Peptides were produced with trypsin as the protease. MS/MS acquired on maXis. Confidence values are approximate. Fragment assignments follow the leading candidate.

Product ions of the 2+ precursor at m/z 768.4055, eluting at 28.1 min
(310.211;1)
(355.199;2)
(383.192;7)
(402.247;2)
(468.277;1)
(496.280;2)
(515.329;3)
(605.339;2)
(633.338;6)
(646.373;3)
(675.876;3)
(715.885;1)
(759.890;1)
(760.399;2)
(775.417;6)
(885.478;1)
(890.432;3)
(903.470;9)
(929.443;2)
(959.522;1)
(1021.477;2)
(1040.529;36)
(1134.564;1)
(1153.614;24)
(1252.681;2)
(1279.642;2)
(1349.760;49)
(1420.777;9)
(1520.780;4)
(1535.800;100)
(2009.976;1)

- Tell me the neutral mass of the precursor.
  Applying (m/z − 1.00728) × 2 yields 1534.796 Da.

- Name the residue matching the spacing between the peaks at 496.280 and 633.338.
  Delta = 137.058; match: histidine (H) (residue mass 137.059).

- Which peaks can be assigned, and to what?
  y4+ 402.247
y5+ +I 515.329
y6+ +M 646.373
y7+ +E 775.417
y8+ +Q 903.470
y9+ +H 1040.529
y10+ +I 1153.614
y11+ +V 1252.681
y12+ +P 1349.760
y13+ +A 1420.777
b4+ 383.192
b5+ +I 496.280
b6+ +H 633.338
b8+ +QE 890.432
b9+ +M 1021.477
b10+ +I 1134.564
y8-H2O+ 885.478
a4+ 355.199
a6+ 605.339
parent-NH3++ 759.890
parent+ 1535.800
int PVI 310.211

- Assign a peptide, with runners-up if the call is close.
  DAPVIHQEMIGGLR
Conf.: almost certain

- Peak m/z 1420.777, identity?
  The identity of the m/z 1420.777 peak is y13+: the last 13 residues (APVIHQEMIGGLR), charge 1+.